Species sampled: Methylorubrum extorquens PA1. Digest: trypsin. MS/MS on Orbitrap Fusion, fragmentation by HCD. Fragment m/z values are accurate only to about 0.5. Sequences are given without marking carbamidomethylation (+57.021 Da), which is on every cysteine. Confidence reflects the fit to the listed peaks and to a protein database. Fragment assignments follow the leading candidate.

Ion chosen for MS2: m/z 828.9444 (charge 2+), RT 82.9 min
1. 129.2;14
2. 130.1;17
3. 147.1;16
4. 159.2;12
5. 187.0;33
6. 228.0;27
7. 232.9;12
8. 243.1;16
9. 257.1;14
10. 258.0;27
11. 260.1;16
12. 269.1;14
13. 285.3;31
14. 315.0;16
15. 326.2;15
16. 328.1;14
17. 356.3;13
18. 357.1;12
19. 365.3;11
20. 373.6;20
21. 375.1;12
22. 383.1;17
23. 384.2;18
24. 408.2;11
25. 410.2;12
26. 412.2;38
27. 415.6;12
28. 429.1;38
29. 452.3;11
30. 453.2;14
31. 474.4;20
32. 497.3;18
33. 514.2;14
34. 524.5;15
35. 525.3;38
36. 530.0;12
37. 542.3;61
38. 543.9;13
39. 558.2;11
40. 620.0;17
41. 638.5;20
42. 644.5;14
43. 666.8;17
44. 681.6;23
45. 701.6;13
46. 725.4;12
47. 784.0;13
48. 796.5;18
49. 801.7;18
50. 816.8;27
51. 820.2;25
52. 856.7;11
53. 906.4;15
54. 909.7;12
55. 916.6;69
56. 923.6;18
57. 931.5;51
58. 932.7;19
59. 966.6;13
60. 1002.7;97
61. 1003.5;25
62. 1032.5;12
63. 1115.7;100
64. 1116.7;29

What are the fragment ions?
147.1 -> y_1; 260.1 -> y_2; 474.4 -> y_4; 644.5 -> y_6; 931.5 -> y_9; 1002.7 -> y_10; 1115.7 -> y_11; 187.0 -> b_2; 258.0 -> b_3; 315.0 -> b_4; 429.1 -> b_5; 542.3 -> b_6; 129.2 -> y_1-H2O; 130.1 -> y_1-NH3; 356.3 -> y_3-NH3; 412.2 -> b_5-NH3; 525.3 -> b_6-NH3; 638.5 -> b_7-NH3; 159.2 -> a_2; 514.2 -> a_6; 820.2 -> precursor-H2O²⁺; 1003.5 -> y_10 M+1; 1116.7 -> y_11 M+1

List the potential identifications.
{"DAAGNILADGDAVTLIK": "99%"}